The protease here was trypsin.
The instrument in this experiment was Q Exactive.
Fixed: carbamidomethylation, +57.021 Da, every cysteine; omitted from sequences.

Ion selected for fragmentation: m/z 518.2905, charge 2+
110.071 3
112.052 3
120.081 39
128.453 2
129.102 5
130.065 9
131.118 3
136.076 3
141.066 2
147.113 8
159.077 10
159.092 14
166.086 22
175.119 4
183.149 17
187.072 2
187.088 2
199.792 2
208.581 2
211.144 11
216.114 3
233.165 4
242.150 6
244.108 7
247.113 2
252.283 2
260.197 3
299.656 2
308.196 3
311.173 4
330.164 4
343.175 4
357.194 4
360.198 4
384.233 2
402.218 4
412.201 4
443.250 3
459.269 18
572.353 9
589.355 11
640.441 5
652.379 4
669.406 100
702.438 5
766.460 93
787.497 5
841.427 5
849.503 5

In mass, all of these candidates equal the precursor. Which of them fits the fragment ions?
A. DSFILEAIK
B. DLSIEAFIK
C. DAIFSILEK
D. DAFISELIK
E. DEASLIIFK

Answer D: DAFISELIK. b and y ions matched in the spectrum: 2 for A, 2 for B, 4 for C, 6 for D and 1 for E.

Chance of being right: 0.99
Interpreted peaks:
120.08	imm. F
129.10	y1-H2O
147.11	y1
159.08	a2
187.07	b2
260.20	y2
589.36	y5
702.44	y6
849.50	y7
Likely also present: LQSVGWIPPIVQGR/3 at m/z 517.30, with y1 175.12, b2 242.15, y3 360.20, y4 459.27, y5 572.35, y6 669.41, y7 766.46